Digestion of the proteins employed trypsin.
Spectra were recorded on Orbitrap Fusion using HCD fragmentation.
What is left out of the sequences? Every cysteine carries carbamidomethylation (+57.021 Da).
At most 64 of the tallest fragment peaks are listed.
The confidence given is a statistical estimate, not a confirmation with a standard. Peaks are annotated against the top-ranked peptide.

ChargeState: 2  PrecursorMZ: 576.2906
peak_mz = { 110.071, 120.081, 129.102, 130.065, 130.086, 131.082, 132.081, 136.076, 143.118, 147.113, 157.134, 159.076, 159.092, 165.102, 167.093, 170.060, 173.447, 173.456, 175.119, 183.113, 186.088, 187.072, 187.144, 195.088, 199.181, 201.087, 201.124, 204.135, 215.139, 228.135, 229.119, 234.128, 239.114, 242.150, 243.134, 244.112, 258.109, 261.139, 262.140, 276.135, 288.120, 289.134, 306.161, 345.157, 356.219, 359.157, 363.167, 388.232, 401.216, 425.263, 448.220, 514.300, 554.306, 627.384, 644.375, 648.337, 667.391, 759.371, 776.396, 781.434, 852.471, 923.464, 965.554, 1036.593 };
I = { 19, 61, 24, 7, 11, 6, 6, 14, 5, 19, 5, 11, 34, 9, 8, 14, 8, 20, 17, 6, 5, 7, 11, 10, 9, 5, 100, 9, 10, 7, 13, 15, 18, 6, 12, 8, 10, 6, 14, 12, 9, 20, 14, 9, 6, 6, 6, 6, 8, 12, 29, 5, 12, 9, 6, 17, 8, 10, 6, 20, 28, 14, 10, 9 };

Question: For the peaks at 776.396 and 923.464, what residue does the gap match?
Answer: The difference is 147.068, which corresponds to phenylalanine (F), residue mass 147.068.

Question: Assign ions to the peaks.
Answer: y1 +K = 147.113 | y2 +D = 262.140 | y3 +W = 448.220 | y5 +SI = 648.337 | y6 +Q = 776.396 | y7 +F = 923.464 | b2 +DI = 229.119 | y1-H2O = 129.102 | y1-NH3 = 130.086 | y6-NH3 = 759.371 | a2 = 201.124 | int(FQS-H2O) = 345.157 | int(FQS) = 363.167 | imm(F) = 120.081 | imm(W) = 159.092

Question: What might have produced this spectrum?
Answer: DIFQSIWDK (confidence 0.99)

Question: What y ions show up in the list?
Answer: y1, y2, y3, y5, y6 and y7.